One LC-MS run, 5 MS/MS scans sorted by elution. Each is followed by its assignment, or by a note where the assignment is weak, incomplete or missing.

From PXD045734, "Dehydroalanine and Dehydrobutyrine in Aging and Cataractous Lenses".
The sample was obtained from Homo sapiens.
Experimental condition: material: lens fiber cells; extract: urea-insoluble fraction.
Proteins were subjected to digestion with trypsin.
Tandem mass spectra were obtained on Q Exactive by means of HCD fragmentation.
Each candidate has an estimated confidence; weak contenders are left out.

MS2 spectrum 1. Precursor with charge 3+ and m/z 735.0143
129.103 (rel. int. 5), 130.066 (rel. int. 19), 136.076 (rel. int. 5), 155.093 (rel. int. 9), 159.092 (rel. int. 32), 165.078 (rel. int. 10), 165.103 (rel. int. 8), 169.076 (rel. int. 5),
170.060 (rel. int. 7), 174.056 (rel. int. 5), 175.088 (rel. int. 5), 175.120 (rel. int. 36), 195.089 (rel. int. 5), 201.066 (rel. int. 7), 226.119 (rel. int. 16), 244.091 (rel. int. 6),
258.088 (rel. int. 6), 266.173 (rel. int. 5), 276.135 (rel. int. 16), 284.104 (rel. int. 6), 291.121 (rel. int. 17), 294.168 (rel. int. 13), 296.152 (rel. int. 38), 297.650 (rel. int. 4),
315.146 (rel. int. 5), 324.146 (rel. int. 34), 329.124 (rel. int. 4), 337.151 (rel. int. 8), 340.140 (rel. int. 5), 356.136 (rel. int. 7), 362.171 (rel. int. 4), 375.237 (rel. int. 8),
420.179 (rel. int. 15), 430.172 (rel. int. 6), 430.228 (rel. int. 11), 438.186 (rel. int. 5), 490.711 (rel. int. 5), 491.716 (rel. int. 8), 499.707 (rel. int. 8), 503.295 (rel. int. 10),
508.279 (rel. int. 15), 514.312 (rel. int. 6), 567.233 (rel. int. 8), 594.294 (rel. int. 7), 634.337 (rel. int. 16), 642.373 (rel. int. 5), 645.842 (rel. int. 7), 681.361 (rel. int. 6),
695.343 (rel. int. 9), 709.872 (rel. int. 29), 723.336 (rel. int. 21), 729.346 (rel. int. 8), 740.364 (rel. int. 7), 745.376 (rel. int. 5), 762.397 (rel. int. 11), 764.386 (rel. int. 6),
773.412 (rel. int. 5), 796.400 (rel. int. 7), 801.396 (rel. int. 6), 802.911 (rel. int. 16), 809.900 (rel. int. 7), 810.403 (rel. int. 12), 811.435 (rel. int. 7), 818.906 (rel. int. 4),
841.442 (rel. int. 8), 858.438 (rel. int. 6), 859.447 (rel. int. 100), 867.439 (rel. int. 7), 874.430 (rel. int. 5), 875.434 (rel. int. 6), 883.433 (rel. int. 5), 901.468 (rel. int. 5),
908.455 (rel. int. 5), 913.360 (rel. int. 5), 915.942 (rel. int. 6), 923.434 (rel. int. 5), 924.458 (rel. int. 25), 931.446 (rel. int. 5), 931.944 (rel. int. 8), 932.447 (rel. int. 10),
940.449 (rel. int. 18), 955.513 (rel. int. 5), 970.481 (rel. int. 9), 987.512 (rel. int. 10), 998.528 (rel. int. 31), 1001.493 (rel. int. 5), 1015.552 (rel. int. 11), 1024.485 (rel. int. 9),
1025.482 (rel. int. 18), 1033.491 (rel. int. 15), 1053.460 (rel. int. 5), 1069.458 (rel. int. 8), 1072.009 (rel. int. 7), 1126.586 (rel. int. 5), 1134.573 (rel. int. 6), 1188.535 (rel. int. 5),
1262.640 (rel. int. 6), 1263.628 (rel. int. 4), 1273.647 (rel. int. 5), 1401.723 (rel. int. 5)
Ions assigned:
m/z 175.120: y1
m/z 266.173: y4(2+)
m/z 1015.552: y8
m/z 508.279: y8(2+)
m/z 645.842: y10(2+)
m/z 681.361: y11(2+)
m/z 709.872: y12(2+)
m/z 818.906: y13(2+)
m/z 883.433: y14(2+)
m/z 940.449: y15(2+)
m/z 1033.491: y16(2+)
m/z 324.146: b2
m/z 438.186: b3
m/z 567.233: b4
m/z 913.360: b7
m/z 514.312: y4-NH3
m/z 642.373: y5-NH3
m/z 773.412: y6-NH3
m/z 901.468: y7-NH3
m/z 998.528: y8-NH3
m/z 1126.586: y9-NH3
m/z 1273.647: y10-NH3
m/z 809.900: y13-H2O(2+)
m/z 874.430: y14-H2O(2+)
m/z 931.446: y15-H2O(2+)
m/z 931.944: y15-NH3(2+)
m/z 1024.485: y16-H2O(2+)
m/z 420.179: b3-H2O
m/z 296.152: a2
m/z 729.346: p-NH3(3+)
m/z 276.135: int GAF
m/z 430.172: int WNE
m/z 159.092: W immonium
m/z 810.403: y13-H2O(2+)+i
m/z 932.447: y15-NH3(2+)+i
Sequences that fit:
1. HWNEW(diox)GAFQPQMQSLRR, probability 0.90
Matched intensity: 41%
Residues the ladder does not order: F8-Q9, P10-Q13, S14-R16

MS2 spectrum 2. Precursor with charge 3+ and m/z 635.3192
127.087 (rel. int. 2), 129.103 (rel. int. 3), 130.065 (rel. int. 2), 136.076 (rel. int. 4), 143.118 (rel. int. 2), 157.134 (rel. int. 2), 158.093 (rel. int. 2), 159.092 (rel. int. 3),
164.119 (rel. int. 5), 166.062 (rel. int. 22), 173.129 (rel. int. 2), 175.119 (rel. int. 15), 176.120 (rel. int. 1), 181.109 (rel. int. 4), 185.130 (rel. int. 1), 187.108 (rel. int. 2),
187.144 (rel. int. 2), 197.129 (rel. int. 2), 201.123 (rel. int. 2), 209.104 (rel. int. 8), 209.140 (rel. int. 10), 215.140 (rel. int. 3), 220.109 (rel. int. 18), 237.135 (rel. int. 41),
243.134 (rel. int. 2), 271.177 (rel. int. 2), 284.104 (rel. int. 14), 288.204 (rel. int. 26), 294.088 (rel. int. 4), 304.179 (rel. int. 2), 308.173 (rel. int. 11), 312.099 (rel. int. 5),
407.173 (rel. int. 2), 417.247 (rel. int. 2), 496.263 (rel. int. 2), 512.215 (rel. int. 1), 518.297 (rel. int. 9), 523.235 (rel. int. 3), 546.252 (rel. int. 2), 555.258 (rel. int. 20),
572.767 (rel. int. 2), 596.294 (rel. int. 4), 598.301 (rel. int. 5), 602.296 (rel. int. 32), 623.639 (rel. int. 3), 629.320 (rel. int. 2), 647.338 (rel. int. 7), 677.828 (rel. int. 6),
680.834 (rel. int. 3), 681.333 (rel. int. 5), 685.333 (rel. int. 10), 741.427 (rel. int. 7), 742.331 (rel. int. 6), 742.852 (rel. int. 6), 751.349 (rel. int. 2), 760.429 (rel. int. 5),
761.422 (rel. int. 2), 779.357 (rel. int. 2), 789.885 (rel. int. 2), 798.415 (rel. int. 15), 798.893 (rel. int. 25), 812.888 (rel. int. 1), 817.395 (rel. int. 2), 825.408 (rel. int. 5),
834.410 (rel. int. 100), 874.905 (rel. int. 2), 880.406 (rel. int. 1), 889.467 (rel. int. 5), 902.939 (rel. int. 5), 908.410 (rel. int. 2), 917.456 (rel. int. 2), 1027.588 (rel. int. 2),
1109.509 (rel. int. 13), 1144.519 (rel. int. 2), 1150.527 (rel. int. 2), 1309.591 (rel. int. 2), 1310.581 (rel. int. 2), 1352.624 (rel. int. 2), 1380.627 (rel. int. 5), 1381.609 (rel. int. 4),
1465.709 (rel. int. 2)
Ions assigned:
m/z 175.119: y1
m/z 288.204: y2
m/z 677.828: y11(2+)
m/z 798.893: y13(2+)
m/z 834.410: y14(2+)
m/z 902.939: y15(2+)
m/z 602.296: y15(3+)
m/z 237.135: b2
m/z 308.173: b3
m/z 158.093: y1-NH3
m/z 271.177: y2-NH3
m/z 741.427: y6-H2O
m/z 1109.509: y9-H2O
m/z 555.258: y9-H2O(2+)
m/z 1465.709: y12-H2O
m/z 789.885: y13-H2O(2+)
m/z 825.408: y14-H2O(2+)
m/z 209.140: a2
m/z 629.320: p-H2O(3+)
m/z 157.134: int AL-CO
m/z 181.109: int HA-CO
m/z 185.130: int AL
m/z 187.108: int VS
m/z 209.104: int HA
m/z 215.140: int LE-CO
m/z 243.134: int LE
Sequences that fit:
1. VHALEQVSQELETQLR plus an aluminium ion in place of three protons (+23.958 Da), site not determined, probability 0.30
2. something else, probability 0.70

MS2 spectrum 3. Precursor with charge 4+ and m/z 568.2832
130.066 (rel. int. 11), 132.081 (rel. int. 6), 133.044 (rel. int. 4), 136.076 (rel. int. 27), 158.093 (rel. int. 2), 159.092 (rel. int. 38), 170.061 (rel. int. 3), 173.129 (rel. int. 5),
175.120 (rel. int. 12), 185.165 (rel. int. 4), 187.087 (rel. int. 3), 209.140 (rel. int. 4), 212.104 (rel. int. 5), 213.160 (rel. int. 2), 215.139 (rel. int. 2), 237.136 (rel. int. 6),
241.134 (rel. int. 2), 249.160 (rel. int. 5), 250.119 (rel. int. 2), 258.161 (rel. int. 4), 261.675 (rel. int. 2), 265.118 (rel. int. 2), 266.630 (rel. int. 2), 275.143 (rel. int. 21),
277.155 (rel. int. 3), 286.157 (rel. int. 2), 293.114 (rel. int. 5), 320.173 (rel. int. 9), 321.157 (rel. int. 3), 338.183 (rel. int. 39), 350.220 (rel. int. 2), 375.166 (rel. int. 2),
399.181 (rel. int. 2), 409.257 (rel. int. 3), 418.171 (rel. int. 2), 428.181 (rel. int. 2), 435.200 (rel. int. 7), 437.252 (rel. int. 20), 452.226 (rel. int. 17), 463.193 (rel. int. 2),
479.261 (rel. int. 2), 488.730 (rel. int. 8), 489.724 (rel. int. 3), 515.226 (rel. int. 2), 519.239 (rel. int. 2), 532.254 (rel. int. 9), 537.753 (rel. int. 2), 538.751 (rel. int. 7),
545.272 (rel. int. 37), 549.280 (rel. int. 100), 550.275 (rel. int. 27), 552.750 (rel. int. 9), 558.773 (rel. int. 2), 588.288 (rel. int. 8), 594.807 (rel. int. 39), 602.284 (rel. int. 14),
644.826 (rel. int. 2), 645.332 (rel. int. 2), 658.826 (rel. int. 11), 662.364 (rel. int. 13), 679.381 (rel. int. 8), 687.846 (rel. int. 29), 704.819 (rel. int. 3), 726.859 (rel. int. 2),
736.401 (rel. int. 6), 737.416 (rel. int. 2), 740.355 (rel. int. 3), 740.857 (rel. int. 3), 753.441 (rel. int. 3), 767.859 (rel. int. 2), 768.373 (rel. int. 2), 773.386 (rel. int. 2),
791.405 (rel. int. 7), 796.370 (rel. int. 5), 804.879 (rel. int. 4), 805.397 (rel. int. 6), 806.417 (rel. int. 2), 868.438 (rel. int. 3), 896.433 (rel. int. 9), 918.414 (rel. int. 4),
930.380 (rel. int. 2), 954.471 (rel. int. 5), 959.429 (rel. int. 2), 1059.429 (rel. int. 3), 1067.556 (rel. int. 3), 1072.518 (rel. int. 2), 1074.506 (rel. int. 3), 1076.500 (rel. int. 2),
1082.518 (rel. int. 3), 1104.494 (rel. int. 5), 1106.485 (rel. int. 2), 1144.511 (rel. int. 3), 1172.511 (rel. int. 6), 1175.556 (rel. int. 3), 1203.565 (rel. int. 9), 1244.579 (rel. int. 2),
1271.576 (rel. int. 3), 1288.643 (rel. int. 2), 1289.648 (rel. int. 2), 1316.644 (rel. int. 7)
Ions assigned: no assignments
Sequences that fit: unassigned

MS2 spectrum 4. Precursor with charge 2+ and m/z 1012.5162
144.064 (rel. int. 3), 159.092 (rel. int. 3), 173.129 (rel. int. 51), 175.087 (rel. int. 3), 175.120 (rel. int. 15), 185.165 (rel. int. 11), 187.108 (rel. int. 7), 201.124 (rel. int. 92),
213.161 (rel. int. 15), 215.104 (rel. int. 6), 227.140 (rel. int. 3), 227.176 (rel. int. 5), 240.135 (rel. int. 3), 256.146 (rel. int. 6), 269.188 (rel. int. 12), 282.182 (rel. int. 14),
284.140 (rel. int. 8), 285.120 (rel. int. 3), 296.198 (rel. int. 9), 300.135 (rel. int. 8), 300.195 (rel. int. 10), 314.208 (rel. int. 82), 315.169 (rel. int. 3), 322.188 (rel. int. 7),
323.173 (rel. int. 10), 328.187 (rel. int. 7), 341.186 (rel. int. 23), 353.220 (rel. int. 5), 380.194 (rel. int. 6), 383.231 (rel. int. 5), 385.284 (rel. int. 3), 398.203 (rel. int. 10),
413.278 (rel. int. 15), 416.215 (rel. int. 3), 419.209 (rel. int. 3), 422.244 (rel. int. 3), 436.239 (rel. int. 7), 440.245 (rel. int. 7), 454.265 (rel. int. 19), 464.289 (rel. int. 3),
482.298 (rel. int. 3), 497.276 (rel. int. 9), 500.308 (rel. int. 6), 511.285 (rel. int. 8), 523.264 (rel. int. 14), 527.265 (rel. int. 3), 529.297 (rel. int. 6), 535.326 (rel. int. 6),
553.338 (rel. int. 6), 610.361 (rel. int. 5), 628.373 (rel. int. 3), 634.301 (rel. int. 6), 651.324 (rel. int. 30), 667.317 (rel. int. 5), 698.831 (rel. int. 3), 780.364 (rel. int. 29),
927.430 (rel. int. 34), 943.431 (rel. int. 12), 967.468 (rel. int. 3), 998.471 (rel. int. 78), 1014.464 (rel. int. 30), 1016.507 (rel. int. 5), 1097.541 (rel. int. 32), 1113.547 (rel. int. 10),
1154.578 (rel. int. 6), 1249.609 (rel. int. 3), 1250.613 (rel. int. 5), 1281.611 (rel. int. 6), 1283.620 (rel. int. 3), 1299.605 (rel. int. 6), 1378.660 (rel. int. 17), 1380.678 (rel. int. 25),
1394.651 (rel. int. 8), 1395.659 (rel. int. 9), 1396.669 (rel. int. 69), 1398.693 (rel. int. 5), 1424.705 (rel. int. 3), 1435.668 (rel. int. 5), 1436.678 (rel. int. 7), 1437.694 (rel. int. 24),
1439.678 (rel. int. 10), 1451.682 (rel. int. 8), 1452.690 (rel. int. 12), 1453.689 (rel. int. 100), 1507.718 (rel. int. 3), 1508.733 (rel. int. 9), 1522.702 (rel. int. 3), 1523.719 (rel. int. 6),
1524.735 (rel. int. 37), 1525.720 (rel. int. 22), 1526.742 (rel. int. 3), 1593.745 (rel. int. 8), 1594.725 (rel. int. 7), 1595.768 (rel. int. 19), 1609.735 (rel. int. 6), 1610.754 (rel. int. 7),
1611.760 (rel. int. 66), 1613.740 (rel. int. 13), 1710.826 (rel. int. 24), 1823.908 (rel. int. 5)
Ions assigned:
m/z 175.120: y1
m/z 322.188: y2
m/z 523.264: y4
m/z 651.324: y5
m/z 780.364: y6
m/z 927.430: y7
m/z 998.471: y8
m/z 1097.541: y9
m/z 1283.620: y10
m/z 1396.669: y11
m/z 1453.689: y12
m/z 1524.735: y13
m/z 1611.760: y14
m/z 1710.826: y15
m/z 1823.908: y16
m/z 201.124: b2
m/z 314.208: b3
m/z 413.278: b4
m/z 500.308: b5
m/z 628.373: b7
m/z 419.209: y3-NH3
m/z 634.301: y5-NH3
m/z 1378.660: y11-H2O
m/z 1435.668: y12-H2O
m/z 1593.745: y14-H2O
m/z 1594.725: y14-NH3
m/z 296.198: b3-H2O
m/z 482.298: b5-H2O
m/z 553.338: b6-H2O
m/z 610.361: b7-H2O
m/z 173.129: a2
m/z 385.284: a4
m/z 185.165: int IV-CO
m/z 187.108: int VS
m/z 213.161: int IV
m/z 227.176: int II
m/z 282.182: int IVS-H2O
m/z 300.135: int P(ox)W
m/z 300.195: int IVS
m/z 315.169: int VSAG
m/z 159.092: W immonium
m/z 1436.678: y12-H2O+i
Sequences that fit:
1. SIIVSAGP(ox)WVAFEQSNFR, probability 0.35
2. SIIVSAGPW(ox)VAFEQSNFR, probability 0.35
3. something else, probability 0.30

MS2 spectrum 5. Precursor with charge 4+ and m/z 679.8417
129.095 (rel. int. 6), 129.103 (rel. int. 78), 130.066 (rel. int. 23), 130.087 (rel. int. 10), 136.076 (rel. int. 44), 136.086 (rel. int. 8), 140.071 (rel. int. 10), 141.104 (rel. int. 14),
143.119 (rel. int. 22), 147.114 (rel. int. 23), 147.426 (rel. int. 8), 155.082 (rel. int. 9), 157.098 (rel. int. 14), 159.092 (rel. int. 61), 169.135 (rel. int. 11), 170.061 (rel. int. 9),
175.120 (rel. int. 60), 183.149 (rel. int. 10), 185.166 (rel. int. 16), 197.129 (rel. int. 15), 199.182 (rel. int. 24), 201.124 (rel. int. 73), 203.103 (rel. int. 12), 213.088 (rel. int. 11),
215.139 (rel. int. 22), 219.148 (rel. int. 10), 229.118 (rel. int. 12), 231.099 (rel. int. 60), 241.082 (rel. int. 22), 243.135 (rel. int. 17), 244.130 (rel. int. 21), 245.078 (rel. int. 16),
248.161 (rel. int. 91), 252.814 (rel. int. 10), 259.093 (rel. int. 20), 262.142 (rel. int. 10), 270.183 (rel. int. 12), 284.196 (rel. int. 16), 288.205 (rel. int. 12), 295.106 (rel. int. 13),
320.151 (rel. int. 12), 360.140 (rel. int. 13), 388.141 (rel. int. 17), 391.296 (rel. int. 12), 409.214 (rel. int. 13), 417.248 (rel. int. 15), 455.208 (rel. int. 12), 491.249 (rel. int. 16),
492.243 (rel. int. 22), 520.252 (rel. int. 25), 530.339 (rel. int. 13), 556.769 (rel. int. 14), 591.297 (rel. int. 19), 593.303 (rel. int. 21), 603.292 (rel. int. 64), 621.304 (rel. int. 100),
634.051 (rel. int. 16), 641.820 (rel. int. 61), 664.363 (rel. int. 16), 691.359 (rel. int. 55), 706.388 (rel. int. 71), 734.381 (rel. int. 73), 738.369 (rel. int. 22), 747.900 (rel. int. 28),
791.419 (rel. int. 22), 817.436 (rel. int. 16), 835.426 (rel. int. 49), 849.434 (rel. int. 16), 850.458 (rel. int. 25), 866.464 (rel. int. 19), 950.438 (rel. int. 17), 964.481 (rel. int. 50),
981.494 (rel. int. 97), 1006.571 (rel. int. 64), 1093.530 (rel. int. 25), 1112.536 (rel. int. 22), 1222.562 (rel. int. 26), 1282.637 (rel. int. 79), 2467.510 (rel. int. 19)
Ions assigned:
m/z 147.114: y1
m/z 248.161: y2
m/z 591.297: y5
m/z 738.369: y6
m/z 866.464: y7
m/z 981.494: y8
m/z 491.249: y8(2+)
m/z 1112.536: y9
m/z 556.769: y9(2+)
m/z 409.214: y10(3+)
m/z 1282.637: y11
m/z 641.820: y11(2+)
m/z 691.359: y12(2+)
m/z 747.900: y13(2+)
m/z 520.252: b4
m/z 621.304: b5
m/z 734.381: b6
m/z 835.426: b7
m/z 964.481: b8
m/z 1093.530: b9
m/z 1222.562: b10
m/z 129.103: y1-H2O
m/z 130.087: y1-NH3
m/z 849.434: y7-NH3
m/z 603.292: b5-H2O
m/z 817.436: b7-H2O
m/z 593.303: a5
m/z 706.388: a6
m/z 157.098: int VG
m/z 197.129: int TI-H2O
m/z 201.124: int VE-CO
m/z 203.103: int ET-CO
m/z 213.088: int ET-H2O
m/z 215.139: int TI
m/z 229.118: int VE
m/z 231.099: int ET
m/z 241.082: int EE-H2O
m/z 243.135: int EL
m/z 244.130: int N(deam)K
m/z 245.078: int ED
m/z 259.093: int EE
m/z 270.183: int LVG
m/z 360.140: int TEE
Sequences that fit:
1. FRSETITEEELVGLMN(deam)KFVEDTK, probability 0.99
Matched intensity: 69%
Residues the ladder does not order: F1-E4, V19-D21